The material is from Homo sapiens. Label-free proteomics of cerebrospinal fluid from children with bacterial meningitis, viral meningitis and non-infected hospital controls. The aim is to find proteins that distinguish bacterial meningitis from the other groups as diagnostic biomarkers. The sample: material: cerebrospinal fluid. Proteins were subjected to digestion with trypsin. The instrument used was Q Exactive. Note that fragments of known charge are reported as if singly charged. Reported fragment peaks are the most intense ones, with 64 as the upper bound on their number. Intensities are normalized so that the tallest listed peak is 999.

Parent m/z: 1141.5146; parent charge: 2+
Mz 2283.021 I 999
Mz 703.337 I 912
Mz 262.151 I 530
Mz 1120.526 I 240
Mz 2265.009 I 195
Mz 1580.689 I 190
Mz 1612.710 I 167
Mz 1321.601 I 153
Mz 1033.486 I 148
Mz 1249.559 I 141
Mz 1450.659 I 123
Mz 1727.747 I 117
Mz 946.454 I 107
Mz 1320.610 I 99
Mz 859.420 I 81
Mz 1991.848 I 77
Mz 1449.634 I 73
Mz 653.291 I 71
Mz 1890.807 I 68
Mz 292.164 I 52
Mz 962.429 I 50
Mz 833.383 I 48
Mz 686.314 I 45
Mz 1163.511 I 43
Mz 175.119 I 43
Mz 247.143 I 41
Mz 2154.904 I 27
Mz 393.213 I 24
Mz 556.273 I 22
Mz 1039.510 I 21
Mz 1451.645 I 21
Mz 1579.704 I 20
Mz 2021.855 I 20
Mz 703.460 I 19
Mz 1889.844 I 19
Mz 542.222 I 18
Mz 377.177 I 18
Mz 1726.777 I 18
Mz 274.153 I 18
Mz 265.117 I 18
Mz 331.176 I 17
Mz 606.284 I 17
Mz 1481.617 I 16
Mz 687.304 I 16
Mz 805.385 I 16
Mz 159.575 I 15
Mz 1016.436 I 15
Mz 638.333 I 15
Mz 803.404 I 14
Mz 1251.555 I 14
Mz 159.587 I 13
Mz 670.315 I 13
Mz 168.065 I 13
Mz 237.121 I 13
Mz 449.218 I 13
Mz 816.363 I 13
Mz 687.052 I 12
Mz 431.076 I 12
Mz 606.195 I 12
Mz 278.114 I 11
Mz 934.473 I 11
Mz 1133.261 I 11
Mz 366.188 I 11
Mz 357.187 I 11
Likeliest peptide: KYTYNYEAESSSGVPGTADSR
Confidence: confident
Mods: none
Molecular formula: C97H144N26O38
Mass error: +0.5 ppm
Explained intensity: 57%
Backbone bonds with an ion: 15 of 20
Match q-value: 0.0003
Neutral mass: 2281.015 Da
Order not shown by the fragments: K1-Y2, A8-E9, G13-V14, G16-A18
Matched peaks: 175.119 y1 | 262.151 y2 | 377.177 y3 | 606.284 y6 | 703.337 y7 | 859.420 y9 | 946.454 y10 | 1033.486 y11 | 1120.526 y12 | 1320.610 y14 | 1449.634 y15 | 1612.710 y16 | 1726.777 y17 | 1889.844 y18 | 292.164 b2 | 393.213 b3 | 556.273 b4 | 670.315 b5 | 833.383 b6 | 962.429 b7 | 1249.559 b10 | 1579.704 b14 | 686.314 y7-NH3 | 274.153 b2-H2O | 653.291 b5-NH3 | 816.363 b6-NH3 | 1016.436 b8-NH3 | 805.385 a6 | 237.121 internal YT-CO | 265.117 internal YT | 278.114 internal YN | 542.222 internal YTYN